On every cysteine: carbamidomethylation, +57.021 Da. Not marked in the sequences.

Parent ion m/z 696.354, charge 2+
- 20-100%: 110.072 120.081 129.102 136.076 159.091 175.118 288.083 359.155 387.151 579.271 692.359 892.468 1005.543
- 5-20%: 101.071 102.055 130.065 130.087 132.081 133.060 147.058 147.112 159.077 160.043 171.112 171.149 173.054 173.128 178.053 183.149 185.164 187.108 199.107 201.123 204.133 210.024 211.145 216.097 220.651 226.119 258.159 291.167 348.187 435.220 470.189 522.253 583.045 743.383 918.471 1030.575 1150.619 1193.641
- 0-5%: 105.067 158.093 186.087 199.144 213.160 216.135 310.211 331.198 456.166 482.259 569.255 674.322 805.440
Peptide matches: {"DGDVISILGSSGSGK": 0.99}
Mods: none; Molecular formula: C57H98N16O24; Intensity explained: 52%; Backbone bonds with an ion: 13 of 14; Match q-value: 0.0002; Observed mass: 1390.693 Da
Labelled peaks: b3 at 288.083 | y10 at 892.468 | y1-H2O at 129.102 | y7 at 579.271 | y8 at 692.359 | b4 at 387.151 | y11 at 1005.543 | a4 at 359.155 | int IS at 201.123 | y1 at 147.112 | y6 at 522.253 | int VI-CO at 185.164 | int IS-CO at 173.128 | y4 at 348.187 | y1-NH3 at 130.087 | b2 at 173.054 | int LG at 171.112 | y5 at 435.220 | y2-NH3 at 187.108 | y3 at 291.167 | y2 at 204.133 | b6-H2O at 569.255 | y9 at 805.440 | int VI at 213.160

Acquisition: The digest was prepared with trypsin. Acquisition instrument: Orbitrap Fusion. The software merged each recognised isotope cluster into one peak at charge 1.